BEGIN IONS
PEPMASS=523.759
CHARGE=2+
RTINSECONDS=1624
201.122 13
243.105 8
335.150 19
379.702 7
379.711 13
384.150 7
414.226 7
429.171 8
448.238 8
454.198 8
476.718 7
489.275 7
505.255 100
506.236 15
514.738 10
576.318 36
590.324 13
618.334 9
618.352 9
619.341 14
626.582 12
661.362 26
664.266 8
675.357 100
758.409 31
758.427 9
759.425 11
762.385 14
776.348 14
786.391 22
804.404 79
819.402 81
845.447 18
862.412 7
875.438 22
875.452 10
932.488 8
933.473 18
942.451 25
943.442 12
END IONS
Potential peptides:
* NGAEGIGLC(cam)R: confident, 99%
Chemical formula: C41H71N15O15S | Explained intensity: 44% | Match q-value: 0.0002 | Protein match: pyruvate, phosphate dikinase (NEF87_001511, A0ABY6HRP1) | Neutral mass: 1045.503 Da | Residues the ladder does not order: N1-G2, C9-R10
Fragment ions: y2 at 335.150; y3 at 448.238; y4 at 505.255; y5 at 618.334; y6 at 675.357; y7 at 804.404; y8 at 875.438; b3 at 243.105; b5 at 429.171; y7-H2O at 786.391
Likely also present: LSSPATLNSR, charge 2, m/z 523.29; its peaks: b2 at 201.122; y4 at 489.275; y5 at 590.324; y6 at 661.362; y7 at 758.409; y8 at 845.447

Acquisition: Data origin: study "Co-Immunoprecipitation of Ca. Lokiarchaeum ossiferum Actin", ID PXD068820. The sample was prepared from Candidatus Lokiarchaeum ossiferum. Experimental condition: material: formaldehyde-crosslinked cell lysate; treatment: IgG beads (control); extract: immunoprecipitation, on-bead digest. Protein cleavage by trypsin. The instrument was timsTOF HT.